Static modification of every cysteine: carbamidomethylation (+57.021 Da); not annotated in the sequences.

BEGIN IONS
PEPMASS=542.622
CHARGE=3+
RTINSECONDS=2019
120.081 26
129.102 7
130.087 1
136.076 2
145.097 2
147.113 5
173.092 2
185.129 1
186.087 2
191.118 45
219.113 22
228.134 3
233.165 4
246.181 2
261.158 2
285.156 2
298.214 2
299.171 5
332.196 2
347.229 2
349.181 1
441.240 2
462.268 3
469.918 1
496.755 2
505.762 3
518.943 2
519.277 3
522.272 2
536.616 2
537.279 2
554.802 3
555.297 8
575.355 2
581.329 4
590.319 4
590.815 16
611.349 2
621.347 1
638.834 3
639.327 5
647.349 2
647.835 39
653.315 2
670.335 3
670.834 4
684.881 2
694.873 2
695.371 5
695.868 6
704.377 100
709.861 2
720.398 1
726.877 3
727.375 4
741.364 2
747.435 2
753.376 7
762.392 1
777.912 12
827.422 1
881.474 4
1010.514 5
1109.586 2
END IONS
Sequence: AFLNAVEKGDYATVK
Probability: 99%
Modifications: none | Formula: C74H116N18O23 | Calculated monoisotopic mass: 1624.8461 Da | Cleavages seen: 12 of 14 | Measured neutral mass: 1624.844 Da | Residues the ladder does not order: G9-D10, Y11-A12
Fragment annotation: 120.08 is immonium F, 129.10 is y1-H2O, 130.09 is y1-NH3, 136.08 is immonium Y, 145.10 is internal AT-CO, 147.11 is y1, 173.09 is internal AT, 186.09 is internal NA, 191.12 is a2, 219.11 is b2, 228.13 is internal LN, 233.17 is internal FL-CO, 246.18 is y2, 261.16 is internal FL, 285.16 is internal NAV, 299.17 is internal LNA, 332.20 is b3, 347.23 is y3, 441.24 is y8++, 469.92 is y13+++, 496.76 is y9-H2O++, 505.76 is y9++, 518.94 is y14+++, 519.28 is y14+++ iso1, 536.62 is prec-H2O+++, 555.30 is y10++, 581.33 is y5, 590.82 is y11++, 638.83 is y12-H2O++, 639.33 is y12-NH3++, 647.84 is y12++, 695.37 is y13-H2O++, 695.87 is y13-NH3++, 704.38 is y13++, 727.38 is b7-H2O, 753.38 is y7, 777.91 is y14++, 881.47 is y8, 1010.51 is y9, 1109.59 is y10

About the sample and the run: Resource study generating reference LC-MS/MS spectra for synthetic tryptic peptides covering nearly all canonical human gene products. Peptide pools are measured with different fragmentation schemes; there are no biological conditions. Recorded for this sample: run type: standard. MS/MS fragmentation: HCD. No biological sample was used; the peptides were synthesised.